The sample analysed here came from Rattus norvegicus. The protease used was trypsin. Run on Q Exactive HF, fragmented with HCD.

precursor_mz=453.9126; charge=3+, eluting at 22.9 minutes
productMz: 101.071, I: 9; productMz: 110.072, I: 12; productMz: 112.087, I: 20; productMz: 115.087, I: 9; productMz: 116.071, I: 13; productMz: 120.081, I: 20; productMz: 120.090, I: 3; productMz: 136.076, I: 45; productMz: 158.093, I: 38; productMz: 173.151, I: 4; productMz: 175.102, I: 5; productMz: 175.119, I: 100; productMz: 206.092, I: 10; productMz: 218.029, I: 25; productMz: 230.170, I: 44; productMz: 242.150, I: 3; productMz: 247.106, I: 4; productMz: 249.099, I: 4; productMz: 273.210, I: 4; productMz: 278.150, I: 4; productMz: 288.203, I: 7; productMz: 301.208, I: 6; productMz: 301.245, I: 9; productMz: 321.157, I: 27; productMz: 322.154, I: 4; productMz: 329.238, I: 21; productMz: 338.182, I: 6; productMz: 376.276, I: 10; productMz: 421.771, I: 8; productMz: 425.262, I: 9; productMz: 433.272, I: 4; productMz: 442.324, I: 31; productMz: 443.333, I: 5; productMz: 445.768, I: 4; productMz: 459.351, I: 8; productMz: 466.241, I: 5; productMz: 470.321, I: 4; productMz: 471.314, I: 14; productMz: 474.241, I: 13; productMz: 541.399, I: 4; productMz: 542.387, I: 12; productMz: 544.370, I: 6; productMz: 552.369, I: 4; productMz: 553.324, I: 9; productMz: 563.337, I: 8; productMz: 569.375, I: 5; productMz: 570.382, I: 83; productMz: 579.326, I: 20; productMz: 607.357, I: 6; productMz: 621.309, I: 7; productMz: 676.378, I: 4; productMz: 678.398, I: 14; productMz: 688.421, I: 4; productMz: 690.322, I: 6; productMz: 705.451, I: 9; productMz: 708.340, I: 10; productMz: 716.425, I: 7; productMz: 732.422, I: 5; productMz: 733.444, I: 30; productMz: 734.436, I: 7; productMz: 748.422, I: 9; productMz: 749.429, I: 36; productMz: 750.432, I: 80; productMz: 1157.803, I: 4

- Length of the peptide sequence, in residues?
  Number of residues: 9.

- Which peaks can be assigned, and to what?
  y1 175.119 | intact tag 230.170 | y1-17 158.093 | immonium R-17 112.087 | immonium F 120.081 | b2 474.241 | immonium H 110.072 | b4 708.340 | y4 553.324 | immonium Q 101.071 | y3 425.262 | b3 621.309 | y2 288.203

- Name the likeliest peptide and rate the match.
  1. [TMT6plex]-DEFSVQHIR 99%

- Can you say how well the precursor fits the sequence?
  +1.0 ppm, based on a calculated m/z of 453.9121.

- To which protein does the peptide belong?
  Tetratricopeptide repeat protein 19, mitochondrial (Ttc19, D4A6D7), residues 343 to 351.

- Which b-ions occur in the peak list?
  b2, b3 and b4.